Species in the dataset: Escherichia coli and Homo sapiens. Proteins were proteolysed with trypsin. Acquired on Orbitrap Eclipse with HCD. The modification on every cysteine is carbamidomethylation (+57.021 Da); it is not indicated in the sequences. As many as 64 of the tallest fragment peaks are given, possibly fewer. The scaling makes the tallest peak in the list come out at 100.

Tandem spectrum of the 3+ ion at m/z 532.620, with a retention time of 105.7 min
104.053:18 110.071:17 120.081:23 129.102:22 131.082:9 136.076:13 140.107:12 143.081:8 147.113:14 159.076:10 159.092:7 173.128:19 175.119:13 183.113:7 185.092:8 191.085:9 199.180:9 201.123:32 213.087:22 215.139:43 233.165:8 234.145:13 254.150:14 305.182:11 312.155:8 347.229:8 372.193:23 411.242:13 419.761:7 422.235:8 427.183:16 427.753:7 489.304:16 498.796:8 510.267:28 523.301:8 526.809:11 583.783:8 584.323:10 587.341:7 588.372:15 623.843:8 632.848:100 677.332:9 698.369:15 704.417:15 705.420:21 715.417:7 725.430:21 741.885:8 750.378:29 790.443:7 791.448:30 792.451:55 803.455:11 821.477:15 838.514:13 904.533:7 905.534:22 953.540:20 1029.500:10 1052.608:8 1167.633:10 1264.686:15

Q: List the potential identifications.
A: ISMPDVDLHVK[+56.0262]GTK
Certainty: 90%

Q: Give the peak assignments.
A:
* 147.113 = y1 +K
* 305.182 = y3 +GT
* 489.304 = y4 +K[+56.0262]
* 588.372 = y5 +V
* 725.430 = y6 +H
* 838.514 = y7 +L
* 419.761 = y7 2+
* 953.540 = y8 +D
* 1052.608 = y9 +V
* 526.809 = y9 2+
* 1167.633 = y10 +D
* 584.323 = y10 2+
* 1264.686 = y11 +P
* 632.848 = y11 2+
* 422.235 = y11 3+
* 698.369 = y12 2+ +M
* 741.885 = y13 2+ +S
* 201.123 = b2 +IS
* 129.102 = y1-H2O
* 623.843 = y11-H2O 2+
* 183.113 = b2-H2O
* 173.128 = a2
* 131.082 = int(GT-CO)
* 159.076 = int(GT)
* 185.092 = int(PD-CO)
* 213.087 = int(PD)
* 312.155 = int(PDV)
* 427.183 = int(PDVD)
* 104.053 = imm M
* 110.071 = imm H